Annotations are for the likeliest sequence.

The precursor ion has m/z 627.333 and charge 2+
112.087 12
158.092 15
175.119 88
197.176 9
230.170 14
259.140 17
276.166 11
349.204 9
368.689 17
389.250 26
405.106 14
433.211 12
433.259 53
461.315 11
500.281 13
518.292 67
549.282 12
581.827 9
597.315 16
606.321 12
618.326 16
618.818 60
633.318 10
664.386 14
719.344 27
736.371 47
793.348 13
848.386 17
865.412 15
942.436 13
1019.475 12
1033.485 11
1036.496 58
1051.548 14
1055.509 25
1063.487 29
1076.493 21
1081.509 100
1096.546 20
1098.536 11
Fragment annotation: 112.087 Imm-R-NH3; 158.092 y1-NH3; 175.119 y1; 259.140 y2-NH3; 276.166 y2; 389.250 y3; 405.106 internal-C[+57.0215]DE; 433.211 b4^2+; 461.315 b1; 500.281 y4-H2O; 518.292 y4; 618.326 precursor-H2O^2+; 618.818 precursor-NH3^2+; 633.318 y5; 719.344 b3-NH3; 736.371 b3; 793.348 y6; 848.386 b4-NH3; 865.412 b4
Likeliest peptide: [+304.2071]-RC[+57.0215]DELTR
Confidence: 0.99
Other contenders: -
Mods: a TMTpro tag on the N-terminus and carbamidomethylation on C2 | Elemental formula: C44[13C]7H89N15[15N]2O17S | Monoisotopic mass: 1252.6519 Da | Explained intensity: 51% | Cleavages seen: 6 of 6 | Protein match: Probable ATP-dependent RNA helicase DDX5 (Ddx5, Q61656) | Protein's organism: Mus musculus | Residues whose order the peaks leave open: none

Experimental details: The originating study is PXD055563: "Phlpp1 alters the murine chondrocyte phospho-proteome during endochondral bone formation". The sample material stems from Mus musculus. Sample details: material: chondrocytes; extract: total protein (unenriched); fraction: 03. Proteins were subjected to digestion with trypsin. Acquisition was done on Orbitrap Fusion Lumos.